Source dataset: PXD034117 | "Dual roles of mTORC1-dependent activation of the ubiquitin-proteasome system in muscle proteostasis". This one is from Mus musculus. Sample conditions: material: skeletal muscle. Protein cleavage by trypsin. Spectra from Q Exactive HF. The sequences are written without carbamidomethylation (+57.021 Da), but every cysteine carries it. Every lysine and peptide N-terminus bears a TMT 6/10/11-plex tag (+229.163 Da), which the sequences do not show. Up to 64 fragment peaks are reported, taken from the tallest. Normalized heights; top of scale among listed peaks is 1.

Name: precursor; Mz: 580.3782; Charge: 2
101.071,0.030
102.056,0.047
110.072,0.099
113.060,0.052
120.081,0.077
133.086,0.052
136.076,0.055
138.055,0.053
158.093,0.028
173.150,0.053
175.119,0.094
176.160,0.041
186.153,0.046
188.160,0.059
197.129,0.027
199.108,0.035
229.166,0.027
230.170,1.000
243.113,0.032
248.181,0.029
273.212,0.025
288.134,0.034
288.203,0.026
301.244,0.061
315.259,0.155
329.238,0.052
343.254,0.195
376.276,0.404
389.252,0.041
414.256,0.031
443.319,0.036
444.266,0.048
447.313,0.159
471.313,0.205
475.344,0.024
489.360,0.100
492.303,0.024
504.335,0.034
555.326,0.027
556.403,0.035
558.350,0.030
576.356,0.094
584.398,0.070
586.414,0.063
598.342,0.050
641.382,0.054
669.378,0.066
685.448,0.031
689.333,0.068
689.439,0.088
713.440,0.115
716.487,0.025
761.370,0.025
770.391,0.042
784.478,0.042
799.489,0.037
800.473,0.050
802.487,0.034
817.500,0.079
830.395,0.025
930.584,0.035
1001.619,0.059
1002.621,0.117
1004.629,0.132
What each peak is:
- 102.056: imm E
- 230.170: whole tag
- 301.244: a1
- 329.238: b1
- 376.276: y1
- 443.319: a3
- 447.313: y2
- 471.313: b3
- 556.403: a4
- 558.350: y3-H2O
- 576.356: y3
- 584.398: b4
- 685.448: a5
- 689.439: y4
- 713.440: b5
- 784.478: b6
Assignment: VAALEAK [probable, 90%]
Share of listed intensity explained: 49%; Bonds covered: 5 of 6; Precursor neutral mass: 1158.742 Da; Order taken from the database: none